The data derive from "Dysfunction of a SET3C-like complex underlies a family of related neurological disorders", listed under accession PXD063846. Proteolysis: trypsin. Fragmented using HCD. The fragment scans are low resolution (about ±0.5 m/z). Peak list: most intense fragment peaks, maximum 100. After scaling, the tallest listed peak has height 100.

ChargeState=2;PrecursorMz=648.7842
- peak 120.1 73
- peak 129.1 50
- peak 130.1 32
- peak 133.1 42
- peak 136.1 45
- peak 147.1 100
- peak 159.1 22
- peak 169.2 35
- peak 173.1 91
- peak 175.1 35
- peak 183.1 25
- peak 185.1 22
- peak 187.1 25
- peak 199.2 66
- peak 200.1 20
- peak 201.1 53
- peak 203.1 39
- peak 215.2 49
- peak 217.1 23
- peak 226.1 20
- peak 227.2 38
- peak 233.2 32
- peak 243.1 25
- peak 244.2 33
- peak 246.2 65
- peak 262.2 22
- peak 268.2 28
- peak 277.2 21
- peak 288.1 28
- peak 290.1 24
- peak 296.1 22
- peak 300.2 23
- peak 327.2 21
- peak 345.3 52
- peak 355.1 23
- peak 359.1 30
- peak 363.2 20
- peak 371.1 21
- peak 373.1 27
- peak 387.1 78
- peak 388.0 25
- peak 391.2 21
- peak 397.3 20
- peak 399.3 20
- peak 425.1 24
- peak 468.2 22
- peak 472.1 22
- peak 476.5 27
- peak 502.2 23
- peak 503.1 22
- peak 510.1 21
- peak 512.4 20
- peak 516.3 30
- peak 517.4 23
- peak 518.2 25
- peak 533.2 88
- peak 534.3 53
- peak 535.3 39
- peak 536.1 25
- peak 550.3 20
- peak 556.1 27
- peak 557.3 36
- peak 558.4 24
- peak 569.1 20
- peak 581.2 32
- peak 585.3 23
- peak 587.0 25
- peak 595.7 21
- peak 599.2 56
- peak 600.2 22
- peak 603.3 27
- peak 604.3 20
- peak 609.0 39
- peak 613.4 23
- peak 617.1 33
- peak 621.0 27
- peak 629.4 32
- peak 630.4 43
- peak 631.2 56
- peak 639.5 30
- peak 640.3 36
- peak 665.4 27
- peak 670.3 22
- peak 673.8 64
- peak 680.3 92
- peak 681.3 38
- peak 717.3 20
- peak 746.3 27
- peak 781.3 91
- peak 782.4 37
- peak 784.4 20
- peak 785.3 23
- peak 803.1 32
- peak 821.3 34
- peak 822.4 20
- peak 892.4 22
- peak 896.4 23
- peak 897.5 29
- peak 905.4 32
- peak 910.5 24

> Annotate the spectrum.
ion	m/z
y1 +K	147.1
y2 +V	246.2
y3 +V	345.3
y5 +GM	533.2
y6 +F	680.3
y7 +T	781.3
y7²⁺	391.2
y8 +E	910.5
b2 +[Gln->pyro-Glu]-QD	227.2
b3 +C[Carbamidomethyl]	387.1
b5 +ET	617.1
b7 +FG	821.3
y1-H2O	129.1
b5-H2O	599.2
b6-H2O	746.3
a3	359.1
b4 or y5-NH3	516.3
precursor-H2O²⁺	639.5
imm F	120.1
b3 iso1	388.0
b5-H2O iso1	600.2
y6 iso1	681.3
y7 iso1	782.4
b7 iso1	822.4

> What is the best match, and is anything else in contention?
[Gln->pyro-Glu]-QDC[Carbamidomethyl]ETFGMVVK
P(correct): 0.99
Could also be: none in contention

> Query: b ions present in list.
b2, b3, b5 and b7.

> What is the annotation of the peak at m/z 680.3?
The ion observed at m/z 680.3 is y6. It represents the last 6 residues (FGMVVK), charge 1+.

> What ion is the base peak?
m/z 147.1 is identified as y1, representing the last residue (K), charge 1+.

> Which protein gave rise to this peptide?
Periphilin-1 (Pphln1, Q8K2H1), residues 321 to 331; number of other genes with the same peptide: 1.